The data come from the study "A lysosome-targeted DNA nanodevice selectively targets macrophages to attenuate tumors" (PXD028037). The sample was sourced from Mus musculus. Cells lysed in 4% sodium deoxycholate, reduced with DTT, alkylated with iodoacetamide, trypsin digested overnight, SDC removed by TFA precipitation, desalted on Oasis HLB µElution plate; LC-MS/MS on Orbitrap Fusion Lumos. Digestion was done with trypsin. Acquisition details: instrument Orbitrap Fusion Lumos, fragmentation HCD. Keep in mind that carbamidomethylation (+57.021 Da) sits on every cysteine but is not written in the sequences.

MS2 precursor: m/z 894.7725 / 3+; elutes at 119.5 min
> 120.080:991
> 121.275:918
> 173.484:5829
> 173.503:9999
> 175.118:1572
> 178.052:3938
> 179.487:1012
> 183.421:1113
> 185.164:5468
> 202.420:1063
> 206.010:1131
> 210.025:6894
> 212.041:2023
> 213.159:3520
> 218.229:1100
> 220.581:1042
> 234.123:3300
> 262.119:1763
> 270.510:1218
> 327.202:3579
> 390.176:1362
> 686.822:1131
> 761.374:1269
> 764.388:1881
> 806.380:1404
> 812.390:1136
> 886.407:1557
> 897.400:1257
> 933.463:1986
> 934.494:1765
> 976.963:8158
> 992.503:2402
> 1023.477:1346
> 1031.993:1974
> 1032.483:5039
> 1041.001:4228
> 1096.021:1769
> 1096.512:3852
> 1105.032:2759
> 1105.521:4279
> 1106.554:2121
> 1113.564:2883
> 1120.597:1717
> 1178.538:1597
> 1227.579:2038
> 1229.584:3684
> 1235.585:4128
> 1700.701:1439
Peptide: LVNFQQSENTSANEKEVEAEFLR
Estimated confidence: 0.99
PTMs: none; Formula: C115H180N32O42; Mass error: +0.9 ppm; Explained intensity: 50%; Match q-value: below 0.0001; Protein: Inositol 1,4,5-triphosphate receptor associated 2 (Irag2, Q60664); Protein's organism: Mus musculus; Residues the ladder does not order: L1-V2, E8-T10, S11-E14, E16-V17, E18-L22
Peaks accounted for:
- 120.080: imm F
- 175.118: y1
- 185.164: a2
- 213.159: b2
- 234.123: internal NF-CO
- 262.119: internal NF
- 327.202: b3
- 390.176: internal NFQ
- 761.374: y13^2
- 764.388: y6
- 933.463: y16^2
- 976.963: y17^2
- 992.503: y8
- 1031.993: y18-H2O^2
- 1032.483: y18-NH3^2
- 1041.001: y18^2
- 1096.021: y19-H2O^2
- 1096.512: y19-NH3^2
- 1105.032: y19^2
- 1120.597: y9
- 1178.538: y20^2
- 1235.585: y21^2